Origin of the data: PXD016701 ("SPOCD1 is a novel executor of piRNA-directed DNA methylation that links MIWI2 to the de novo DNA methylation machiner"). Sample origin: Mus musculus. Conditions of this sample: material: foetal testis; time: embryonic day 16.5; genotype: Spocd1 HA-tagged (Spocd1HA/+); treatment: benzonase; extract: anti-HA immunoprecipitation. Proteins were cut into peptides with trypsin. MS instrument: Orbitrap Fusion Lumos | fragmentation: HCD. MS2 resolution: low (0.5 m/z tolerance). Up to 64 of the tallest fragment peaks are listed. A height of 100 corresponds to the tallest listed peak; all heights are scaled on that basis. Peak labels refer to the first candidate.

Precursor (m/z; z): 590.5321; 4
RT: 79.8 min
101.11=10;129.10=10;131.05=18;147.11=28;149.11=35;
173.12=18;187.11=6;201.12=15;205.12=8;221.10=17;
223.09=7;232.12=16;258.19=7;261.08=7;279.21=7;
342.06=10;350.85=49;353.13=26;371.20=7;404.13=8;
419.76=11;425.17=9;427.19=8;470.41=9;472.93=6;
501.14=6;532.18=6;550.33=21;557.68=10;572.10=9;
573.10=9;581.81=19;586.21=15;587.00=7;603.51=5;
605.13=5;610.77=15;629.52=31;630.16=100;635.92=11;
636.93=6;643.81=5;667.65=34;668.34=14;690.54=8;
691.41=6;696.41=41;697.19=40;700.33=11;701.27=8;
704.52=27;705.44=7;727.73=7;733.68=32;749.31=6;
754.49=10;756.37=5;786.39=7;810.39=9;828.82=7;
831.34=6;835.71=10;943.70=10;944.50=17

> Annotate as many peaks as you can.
{"y7^2": 350.85, "y19^3": 696.41, "y18^3": 667.65, "y13^2": 704.52, "y2": 232.12, "y16^3": 610.77, "y7": 700.33, "y12^2": 635.92, "y15^3": 557.68, "y9 or y17^2": 943.70, "y15^2": 835.71, "b4-18": 342.06, "y4": 404.13, "y5": 532.18, "y6": 603.51}

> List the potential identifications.
GSQSIGC[Carbamidomethyl]YVHDVIQDPAKGDGR, probability 0.99